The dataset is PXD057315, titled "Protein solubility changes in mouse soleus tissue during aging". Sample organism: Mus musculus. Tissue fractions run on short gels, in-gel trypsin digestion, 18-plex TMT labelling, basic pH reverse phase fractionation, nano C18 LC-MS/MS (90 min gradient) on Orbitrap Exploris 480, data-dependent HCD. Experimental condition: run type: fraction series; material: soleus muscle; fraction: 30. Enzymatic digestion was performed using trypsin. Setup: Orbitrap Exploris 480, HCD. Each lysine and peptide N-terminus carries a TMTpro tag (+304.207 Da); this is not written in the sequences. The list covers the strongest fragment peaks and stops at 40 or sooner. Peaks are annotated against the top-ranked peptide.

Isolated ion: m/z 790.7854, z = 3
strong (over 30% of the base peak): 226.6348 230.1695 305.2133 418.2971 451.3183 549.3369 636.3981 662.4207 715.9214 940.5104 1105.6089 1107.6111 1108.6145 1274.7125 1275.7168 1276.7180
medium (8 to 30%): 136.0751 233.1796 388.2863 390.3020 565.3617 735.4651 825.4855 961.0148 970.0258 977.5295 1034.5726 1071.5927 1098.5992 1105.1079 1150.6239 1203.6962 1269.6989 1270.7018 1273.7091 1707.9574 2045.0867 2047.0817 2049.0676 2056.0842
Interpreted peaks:
- y11^2, 715.9214
- b5, 940.5104
- b1, 418.2971
- b2, 549.3369
- y3, 636.3981
- b3, 662.4207
- cleaved tag, 305.2133
- y1, 451.3183
- a1, 390.3020
- y2, 565.3617
- y9, 1203.6962
- b7-17, 1150.6239
- y4, 735.4651
- b4, 825.4855
- Imm-Y, 136.0751
Putative peptide: LMIYDARPSVNAVANK [99%]
Modifications: only the fixed ones
Formula: C93[13C]14H178N24[15N]4O29S
Precursor error: -1.8 ppm
Matched intensity: 44%
Bonds covered: 10 of 15